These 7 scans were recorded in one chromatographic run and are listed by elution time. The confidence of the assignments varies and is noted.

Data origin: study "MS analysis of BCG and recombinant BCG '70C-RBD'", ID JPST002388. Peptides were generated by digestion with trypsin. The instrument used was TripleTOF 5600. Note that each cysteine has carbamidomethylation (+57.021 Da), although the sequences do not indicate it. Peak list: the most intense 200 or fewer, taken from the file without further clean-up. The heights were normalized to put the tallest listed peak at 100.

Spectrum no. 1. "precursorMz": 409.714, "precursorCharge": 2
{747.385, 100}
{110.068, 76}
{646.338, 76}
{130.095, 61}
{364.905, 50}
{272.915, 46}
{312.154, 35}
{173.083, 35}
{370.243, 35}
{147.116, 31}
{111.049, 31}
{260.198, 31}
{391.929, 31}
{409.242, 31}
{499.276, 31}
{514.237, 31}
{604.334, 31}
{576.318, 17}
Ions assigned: {"260.198": "y2", "370.243": "y3-H2O", "646.338": "y5", "747.385": "y6"}
Plausible peptides:
1. ATEEQLK - 75%

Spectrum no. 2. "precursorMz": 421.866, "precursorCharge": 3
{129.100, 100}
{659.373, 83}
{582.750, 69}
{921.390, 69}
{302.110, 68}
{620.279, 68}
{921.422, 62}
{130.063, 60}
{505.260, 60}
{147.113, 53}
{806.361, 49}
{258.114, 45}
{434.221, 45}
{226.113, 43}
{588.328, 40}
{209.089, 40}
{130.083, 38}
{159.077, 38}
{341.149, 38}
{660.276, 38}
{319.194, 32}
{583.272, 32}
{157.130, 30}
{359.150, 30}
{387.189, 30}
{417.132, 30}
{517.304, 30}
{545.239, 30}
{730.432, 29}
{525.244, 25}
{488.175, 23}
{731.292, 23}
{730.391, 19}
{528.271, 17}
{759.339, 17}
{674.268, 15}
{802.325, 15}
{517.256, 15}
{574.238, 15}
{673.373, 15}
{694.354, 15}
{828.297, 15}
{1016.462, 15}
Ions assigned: {"129.100": "y1-H2O", "130.083": "y1-NH3", "147.113": "y1", "319.194": "y3", "434.221": "y4", "488.175": "internal DWDA", "505.260": "y5", "525.244": "y9++", "574.238": "y10-NH3++", "582.750": "y10++", "620.279": "y6", "759.339": "b6", "806.361": "y7", "921.390": "y8"}
Plausible peptides:
1. VDKDWDADATK - 99%
Calculated mass: 1262.5779 Da
Cleavages seen: 9 of 10
Order not fixed by the main ion series: A9-T10

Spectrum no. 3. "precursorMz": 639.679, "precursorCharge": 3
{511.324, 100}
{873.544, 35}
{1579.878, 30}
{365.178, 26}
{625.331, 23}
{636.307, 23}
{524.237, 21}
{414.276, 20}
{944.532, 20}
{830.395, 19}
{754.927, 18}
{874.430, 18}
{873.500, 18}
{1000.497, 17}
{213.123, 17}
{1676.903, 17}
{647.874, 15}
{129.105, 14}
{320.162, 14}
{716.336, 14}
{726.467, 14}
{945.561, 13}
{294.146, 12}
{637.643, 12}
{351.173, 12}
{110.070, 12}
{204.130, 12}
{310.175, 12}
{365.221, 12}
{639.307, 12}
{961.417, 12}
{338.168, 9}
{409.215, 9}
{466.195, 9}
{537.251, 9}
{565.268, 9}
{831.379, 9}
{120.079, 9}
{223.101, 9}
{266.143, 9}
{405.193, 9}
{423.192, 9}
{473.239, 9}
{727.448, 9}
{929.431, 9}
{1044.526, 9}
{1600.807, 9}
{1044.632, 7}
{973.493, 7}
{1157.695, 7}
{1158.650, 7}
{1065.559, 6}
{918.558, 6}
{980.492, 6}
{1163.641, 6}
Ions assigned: none
Plausible peptides: unassigned

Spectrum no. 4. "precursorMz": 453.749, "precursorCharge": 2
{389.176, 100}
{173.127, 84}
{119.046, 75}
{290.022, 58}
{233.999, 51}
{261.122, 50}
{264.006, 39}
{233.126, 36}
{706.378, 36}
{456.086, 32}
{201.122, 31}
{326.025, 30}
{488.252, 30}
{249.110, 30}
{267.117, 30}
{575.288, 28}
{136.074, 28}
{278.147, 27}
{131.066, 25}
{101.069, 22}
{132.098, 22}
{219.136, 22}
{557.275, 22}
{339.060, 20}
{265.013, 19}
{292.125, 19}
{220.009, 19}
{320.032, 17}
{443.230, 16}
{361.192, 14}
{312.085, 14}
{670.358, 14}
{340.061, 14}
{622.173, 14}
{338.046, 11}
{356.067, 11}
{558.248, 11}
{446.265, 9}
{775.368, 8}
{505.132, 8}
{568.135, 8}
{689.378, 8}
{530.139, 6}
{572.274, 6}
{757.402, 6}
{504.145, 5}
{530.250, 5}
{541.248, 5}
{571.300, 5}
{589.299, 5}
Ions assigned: none
Plausible peptides: no confident match

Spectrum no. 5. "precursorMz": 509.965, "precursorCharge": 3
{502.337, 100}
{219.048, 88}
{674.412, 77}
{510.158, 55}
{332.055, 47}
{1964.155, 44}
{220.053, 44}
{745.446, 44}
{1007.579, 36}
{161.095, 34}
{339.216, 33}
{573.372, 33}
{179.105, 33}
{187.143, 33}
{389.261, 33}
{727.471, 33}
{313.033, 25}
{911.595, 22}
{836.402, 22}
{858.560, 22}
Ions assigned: {"502.337": "y4", "573.372": "y5", "674.412": "y6", "745.446": "y7"}
Plausible peptides:
1. GAQATVAALATALTLR - 90%
Calculated mass: 1526.8780 Da
Cleavages seen: 4 of 15
Order not fixed by the main ion series: G1-L9, L13-R16

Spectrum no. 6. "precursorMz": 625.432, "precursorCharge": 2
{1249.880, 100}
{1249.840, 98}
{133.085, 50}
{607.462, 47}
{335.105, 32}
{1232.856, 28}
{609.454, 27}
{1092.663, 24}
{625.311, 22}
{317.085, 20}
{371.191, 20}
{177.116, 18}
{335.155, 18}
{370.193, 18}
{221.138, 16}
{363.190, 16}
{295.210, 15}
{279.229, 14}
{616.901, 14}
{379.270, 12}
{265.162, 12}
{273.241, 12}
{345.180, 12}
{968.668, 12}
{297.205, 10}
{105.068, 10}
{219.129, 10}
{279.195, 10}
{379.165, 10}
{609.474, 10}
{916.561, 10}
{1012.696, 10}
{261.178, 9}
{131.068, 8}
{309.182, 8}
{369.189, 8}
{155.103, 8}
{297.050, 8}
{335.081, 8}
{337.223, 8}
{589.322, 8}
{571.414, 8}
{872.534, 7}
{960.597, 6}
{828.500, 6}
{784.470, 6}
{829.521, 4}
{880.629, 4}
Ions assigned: none
Plausible peptides: unknown

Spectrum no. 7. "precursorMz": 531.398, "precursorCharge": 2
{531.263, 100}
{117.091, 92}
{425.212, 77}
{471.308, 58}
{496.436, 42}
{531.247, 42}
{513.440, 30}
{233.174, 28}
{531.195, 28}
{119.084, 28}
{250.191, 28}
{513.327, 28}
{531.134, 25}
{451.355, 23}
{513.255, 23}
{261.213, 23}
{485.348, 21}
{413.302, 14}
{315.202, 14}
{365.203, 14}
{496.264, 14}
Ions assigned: none
Plausible peptides: unknown